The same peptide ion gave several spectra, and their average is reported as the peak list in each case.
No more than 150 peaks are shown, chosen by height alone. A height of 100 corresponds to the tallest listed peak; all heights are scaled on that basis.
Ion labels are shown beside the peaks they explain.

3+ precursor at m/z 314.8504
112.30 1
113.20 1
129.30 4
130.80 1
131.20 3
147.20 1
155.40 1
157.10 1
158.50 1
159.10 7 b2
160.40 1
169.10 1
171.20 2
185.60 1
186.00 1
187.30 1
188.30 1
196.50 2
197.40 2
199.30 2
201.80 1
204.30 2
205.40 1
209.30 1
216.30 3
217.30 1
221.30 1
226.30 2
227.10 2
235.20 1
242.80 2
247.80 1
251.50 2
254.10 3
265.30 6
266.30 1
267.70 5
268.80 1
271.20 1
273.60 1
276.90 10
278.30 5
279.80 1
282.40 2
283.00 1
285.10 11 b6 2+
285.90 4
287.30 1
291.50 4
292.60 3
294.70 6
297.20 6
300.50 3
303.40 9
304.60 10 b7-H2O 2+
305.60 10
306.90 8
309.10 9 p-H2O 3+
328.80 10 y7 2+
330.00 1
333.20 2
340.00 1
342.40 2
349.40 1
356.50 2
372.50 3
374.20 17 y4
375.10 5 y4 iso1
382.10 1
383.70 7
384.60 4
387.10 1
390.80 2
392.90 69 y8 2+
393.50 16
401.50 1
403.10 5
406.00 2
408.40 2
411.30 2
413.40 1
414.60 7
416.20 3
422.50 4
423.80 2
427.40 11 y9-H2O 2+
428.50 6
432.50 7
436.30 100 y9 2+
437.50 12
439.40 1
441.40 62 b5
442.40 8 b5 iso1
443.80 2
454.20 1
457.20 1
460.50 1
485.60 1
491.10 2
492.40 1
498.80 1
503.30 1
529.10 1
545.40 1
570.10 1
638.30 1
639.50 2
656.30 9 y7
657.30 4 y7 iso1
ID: ASKPGQGLGK [near certain, 99%]
Modified residues: none
Chemical formula: C40H71N13O13
Monoisotopic mass: 941.5294 Da
Explained intensity: 58%
From protein: 2,4-dienoyl-CoA reductase [(2E)-enoyl-CoA-producing] (fadH, P42593)
Residues: 565-574

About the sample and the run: Sampled organism(s): Escherichia coli. The fragmentation method was CID. The fragment scans are low resolution (about ±0.5 m/z).